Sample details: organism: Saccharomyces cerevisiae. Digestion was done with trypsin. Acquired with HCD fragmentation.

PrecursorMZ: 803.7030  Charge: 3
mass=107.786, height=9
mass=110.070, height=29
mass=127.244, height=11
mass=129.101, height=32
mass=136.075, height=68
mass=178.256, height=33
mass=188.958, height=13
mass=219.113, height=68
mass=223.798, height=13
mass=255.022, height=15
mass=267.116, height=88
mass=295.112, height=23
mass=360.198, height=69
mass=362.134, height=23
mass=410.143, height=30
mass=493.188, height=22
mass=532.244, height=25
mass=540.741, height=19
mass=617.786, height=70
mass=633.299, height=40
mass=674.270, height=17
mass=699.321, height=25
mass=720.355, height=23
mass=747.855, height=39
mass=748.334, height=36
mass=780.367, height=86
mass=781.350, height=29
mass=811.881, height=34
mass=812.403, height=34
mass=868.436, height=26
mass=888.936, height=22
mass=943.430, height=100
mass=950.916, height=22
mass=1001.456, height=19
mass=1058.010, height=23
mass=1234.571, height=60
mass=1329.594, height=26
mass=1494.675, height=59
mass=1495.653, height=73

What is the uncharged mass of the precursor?
Applying (m/z − 1.00728) × 3 yields 2408.087 Da.

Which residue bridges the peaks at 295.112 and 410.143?
Delta = 115.031; match: aspartate (D) (residue mass 115.027).

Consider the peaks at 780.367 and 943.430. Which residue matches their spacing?
The gap amounts to 163.063; the matching residue is tyrosine (Y) at residue mass 163.063.

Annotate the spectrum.
* 360.20 = y4
* 532.24 = y6
* 633.30 = y7
* 780.37 = y8
* 943.43 = y9
* 540.74 = y10++
* 1234.57 = y12
* 617.79 = y12++
* 699.32 = y13++
* 1494.68 = y14
* 747.86 = y14++
* 811.88 = y15++
* 868.44 = y16++
* 1058.01 = y19++
* 295.11 = b2
* 410.14 = b3
* 1329.59 = b11
* 267.12 = a2
* 110.07 = imm(H)
* 136.08 = imm(Y)

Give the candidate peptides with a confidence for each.
YMDTYLKPYPGHYFTGDGAGR (0.99)

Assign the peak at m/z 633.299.
The peak at m/z 633.299 comes from y7, that is, the last 7 residues (TGDGAGR), charge 1+.

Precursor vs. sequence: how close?
m/z calculated: 803.7038. Resulting error: -1.0 ppm.